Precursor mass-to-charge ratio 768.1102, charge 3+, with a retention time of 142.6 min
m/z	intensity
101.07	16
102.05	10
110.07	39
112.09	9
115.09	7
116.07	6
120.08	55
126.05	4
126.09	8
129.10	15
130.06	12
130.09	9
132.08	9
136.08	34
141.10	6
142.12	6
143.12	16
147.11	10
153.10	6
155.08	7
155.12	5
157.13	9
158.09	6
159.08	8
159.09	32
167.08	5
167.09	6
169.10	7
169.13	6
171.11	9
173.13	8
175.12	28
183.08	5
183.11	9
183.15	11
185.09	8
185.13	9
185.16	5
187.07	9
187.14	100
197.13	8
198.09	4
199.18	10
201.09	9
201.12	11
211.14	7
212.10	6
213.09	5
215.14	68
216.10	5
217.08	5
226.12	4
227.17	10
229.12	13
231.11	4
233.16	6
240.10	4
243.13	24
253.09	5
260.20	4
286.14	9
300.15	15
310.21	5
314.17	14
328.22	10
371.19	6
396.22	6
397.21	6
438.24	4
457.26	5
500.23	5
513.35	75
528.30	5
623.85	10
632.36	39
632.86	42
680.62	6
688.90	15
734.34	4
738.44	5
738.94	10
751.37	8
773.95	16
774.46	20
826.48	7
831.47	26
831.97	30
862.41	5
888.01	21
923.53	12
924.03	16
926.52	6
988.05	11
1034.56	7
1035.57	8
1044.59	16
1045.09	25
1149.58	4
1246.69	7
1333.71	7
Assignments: 175.12 [y1 +R] | 513.35 [y4 +KPL] | 826.48 [y7 +PTD] | 632.36 [y11^2] | 688.90 [y12^2 +I] | 738.44 [y13^2 +V] | 773.95 [y14^2 +A] | 831.47 [y15^2 +D] | 888.01 [y16^2 +L] | 923.53 [y17^2 +A] | 988.05 [y18^2 +E] | 1044.59 [y19^2 +L] | 215.14 [b2 +TL] | 328.22 [b3 +L] | 457.26 [b4 +E] | 528.30 [b5 +A] | 926.52 [b9] | 158.09 [y1-NH3] | 1246.69 [y11-NH3] | 623.85 [y11-NH3^2] | 197.13 [b2-H2O] | 310.21 [b3-H2O] | 187.14 [a2] | 286.14 [int DAV] | 300.15 [int ALD] | 314.17 [int LEA] | 371.19 [int ALDA] | 438.24 [int PPSR] | 102.05 [imm E] | 112.09 [imm R-NH3] | 632.86 [y11^2 isotope] | 774.46 [y14^2 isotope] | 831.97 [y15^2 isotope] | 924.03 [y17^2 isotope] | 1045.09 [y19^2 isotope]
Hits: {"TLLEALDAVIPPSRPTDKPLR": "99%"}
Molecular formula: C103H176N28O31
Theoretical neutral mass: 2301.3056 Da
Precursor error: +1.4 ppm
Intensity explained: 53%
Bond coverage: 12 of 20
Source protein: Elongation factor 1-alpha (Bm5195, A0A1I9G191)
Location: 227-247
Taxon: Brugia malayi

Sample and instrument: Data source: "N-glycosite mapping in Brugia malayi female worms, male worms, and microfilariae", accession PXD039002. In terms of species, the sample is from Brugia malayi. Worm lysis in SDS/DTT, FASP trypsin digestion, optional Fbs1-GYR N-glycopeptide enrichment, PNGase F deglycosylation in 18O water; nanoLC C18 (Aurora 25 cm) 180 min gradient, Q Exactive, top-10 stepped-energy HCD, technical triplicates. Sample details: material: microfilariae; time: microfilariae; treatment: PNGase F deglycosylation in 18O water; extract: total tryptic peptides (no enrichment). Protein cleavage by trypsin. The mass spectrometer used was Q Exactive, with HCD as the fragmentation method.